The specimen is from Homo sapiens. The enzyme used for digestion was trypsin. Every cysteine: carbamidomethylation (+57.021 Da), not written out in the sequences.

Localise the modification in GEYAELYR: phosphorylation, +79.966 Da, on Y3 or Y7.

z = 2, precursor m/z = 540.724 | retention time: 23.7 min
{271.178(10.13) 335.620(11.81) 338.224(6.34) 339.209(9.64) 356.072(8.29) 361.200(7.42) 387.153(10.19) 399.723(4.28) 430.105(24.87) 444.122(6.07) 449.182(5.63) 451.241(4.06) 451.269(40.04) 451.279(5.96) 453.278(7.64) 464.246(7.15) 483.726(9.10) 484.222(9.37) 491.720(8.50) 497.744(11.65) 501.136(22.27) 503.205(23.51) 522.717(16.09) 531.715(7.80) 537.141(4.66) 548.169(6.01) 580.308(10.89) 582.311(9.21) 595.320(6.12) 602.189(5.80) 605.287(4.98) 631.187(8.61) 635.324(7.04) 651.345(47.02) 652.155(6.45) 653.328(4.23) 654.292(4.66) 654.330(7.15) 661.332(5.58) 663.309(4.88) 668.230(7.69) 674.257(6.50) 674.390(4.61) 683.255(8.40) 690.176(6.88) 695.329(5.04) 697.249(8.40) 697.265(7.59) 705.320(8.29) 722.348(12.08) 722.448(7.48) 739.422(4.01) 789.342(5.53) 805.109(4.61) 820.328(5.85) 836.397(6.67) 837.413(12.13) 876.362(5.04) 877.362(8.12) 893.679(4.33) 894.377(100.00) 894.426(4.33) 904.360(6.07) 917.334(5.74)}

The ion evidence from b3 at 430.105, y3 at 451.269 and y5 at 651.345 matches a modified Y3 and not a modification on Y7. Site: Y3. Peptide: GEY(+79.97)AELYR.

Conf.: 0.99
Ion assignments:
430.105 b3
451.269 y3
501.136 b4
503.205 y7-H2O++
531.715 prec-H2O++
580.308 y4
651.345 y5
876.362 y6-H2O
877.362 y6-NH3
894.377 y6